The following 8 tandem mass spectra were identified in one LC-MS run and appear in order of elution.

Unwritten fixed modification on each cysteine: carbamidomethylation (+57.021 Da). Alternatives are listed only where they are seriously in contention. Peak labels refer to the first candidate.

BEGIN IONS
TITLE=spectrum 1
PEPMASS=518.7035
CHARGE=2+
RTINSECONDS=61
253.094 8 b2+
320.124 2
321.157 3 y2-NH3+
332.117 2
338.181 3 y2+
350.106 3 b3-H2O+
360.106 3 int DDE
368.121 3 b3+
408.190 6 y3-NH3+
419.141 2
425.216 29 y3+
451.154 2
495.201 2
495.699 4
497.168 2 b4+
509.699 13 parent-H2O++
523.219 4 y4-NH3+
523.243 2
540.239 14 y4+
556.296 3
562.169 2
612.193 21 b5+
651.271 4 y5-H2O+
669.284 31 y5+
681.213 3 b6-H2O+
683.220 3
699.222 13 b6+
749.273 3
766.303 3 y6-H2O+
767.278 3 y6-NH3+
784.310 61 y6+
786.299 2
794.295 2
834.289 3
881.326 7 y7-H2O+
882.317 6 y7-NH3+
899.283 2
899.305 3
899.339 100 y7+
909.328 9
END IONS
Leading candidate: HDDEDSYR
Probability correct: 99%
Elemental formula: C41H57N13O19

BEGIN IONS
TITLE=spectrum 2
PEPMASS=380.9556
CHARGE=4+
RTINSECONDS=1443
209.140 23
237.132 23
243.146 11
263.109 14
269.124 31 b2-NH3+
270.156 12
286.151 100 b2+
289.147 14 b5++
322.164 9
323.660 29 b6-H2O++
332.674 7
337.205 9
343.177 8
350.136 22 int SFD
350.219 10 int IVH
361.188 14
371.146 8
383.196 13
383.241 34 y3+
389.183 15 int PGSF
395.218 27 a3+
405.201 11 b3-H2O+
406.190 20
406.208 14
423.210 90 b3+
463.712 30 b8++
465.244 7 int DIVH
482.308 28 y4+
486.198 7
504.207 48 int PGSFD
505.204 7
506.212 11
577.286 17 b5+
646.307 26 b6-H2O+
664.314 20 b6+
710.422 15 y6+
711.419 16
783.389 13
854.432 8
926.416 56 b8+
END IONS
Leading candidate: ERHPGSFDIVHVK
Probability correct: 99%
Elemental formula: C68H105N21O19

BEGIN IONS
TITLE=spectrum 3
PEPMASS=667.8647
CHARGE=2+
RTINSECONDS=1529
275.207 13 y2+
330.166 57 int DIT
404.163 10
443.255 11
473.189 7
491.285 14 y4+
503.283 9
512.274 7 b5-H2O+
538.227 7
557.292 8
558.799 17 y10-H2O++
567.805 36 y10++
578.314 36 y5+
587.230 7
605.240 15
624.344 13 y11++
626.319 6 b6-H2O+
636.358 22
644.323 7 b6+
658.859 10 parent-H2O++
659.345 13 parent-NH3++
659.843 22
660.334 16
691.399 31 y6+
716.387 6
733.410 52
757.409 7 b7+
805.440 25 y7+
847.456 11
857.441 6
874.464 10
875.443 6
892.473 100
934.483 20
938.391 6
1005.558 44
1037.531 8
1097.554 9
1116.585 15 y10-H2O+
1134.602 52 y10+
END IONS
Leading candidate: SIDITNISTDKK
Probability correct: 99%
Elemental formula: C56H99N15O22

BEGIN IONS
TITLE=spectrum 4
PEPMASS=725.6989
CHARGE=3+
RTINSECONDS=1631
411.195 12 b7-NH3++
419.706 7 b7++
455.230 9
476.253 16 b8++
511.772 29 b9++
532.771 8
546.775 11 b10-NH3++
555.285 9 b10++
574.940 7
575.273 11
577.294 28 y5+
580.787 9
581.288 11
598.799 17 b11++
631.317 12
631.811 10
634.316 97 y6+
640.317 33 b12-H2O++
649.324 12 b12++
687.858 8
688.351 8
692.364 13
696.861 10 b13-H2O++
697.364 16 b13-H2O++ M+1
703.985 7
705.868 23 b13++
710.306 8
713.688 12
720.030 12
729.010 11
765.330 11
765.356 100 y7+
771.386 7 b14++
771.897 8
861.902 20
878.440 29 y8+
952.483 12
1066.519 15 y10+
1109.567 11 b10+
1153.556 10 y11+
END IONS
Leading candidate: LKHEDTNLASSTIMGSNTQK
Probability correct: 90%
Elemental formula: C89H151N27O34S

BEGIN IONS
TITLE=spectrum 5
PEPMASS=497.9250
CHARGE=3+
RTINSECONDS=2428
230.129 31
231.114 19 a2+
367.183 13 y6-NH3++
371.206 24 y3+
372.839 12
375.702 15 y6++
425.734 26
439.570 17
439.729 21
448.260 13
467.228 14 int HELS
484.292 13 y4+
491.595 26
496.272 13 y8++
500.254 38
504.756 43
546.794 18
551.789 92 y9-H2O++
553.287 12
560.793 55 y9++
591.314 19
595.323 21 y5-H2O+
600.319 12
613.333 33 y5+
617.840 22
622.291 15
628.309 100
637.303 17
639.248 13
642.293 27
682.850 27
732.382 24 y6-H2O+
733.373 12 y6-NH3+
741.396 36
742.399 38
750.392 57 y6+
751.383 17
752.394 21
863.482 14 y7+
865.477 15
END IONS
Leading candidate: (pyro)-QFLEQLHELSHK
Probability correct: 99%
Elemental formula: C68H102N18O20

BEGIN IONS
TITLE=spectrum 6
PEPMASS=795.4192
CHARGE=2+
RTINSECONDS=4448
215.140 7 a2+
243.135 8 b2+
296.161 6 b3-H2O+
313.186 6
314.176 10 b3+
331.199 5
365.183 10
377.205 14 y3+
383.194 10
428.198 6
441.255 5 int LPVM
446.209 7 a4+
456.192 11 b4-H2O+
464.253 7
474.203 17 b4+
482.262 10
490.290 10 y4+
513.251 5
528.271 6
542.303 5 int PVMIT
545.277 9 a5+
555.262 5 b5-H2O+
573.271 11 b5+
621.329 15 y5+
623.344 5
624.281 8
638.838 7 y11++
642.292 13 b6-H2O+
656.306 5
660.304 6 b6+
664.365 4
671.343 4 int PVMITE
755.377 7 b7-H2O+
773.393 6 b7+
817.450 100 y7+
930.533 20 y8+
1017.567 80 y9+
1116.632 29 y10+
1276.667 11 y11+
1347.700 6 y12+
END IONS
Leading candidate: ELACVSLPVMITEK
Probability correct: 99%
Elemental formula: C69H120N16O22S2

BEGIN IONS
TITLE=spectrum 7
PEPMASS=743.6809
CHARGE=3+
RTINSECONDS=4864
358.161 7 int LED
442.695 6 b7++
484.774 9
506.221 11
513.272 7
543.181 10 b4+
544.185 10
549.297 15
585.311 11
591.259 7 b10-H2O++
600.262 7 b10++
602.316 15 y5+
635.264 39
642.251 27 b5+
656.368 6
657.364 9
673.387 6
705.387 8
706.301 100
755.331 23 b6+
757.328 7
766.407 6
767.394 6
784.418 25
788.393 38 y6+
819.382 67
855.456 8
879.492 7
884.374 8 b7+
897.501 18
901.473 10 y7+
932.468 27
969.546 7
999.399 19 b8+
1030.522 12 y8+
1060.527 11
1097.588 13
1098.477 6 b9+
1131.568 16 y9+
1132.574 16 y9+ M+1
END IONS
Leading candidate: HCNMVLEDVTELWQETPK
Probability correct: 99%
Elemental formula: C96H149N25O32S2

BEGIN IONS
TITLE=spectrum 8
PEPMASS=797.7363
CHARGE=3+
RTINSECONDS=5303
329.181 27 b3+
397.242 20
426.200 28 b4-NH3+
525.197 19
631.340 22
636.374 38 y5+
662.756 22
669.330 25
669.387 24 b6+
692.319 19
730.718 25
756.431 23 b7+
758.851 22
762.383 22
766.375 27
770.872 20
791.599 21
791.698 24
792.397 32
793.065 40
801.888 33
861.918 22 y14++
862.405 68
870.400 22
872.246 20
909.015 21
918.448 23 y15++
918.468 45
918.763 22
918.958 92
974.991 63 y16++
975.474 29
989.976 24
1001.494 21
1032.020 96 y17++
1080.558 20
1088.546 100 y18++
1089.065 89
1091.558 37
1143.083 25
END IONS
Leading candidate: TNLNLLSAHFDDIDWIYVNK
Probability correct: 90%
Elemental formula: C110H163N27O33

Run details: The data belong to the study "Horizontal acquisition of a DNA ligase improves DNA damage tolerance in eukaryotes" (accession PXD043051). This sample is of Adineta vaga origin. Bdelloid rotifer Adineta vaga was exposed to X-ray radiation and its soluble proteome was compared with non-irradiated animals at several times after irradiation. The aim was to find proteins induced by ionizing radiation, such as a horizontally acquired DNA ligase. Recorded for this sample: material: whole animal soluble protein extract. The sample was digested using trypsin. Spectra were acquired on timsTOF Pro.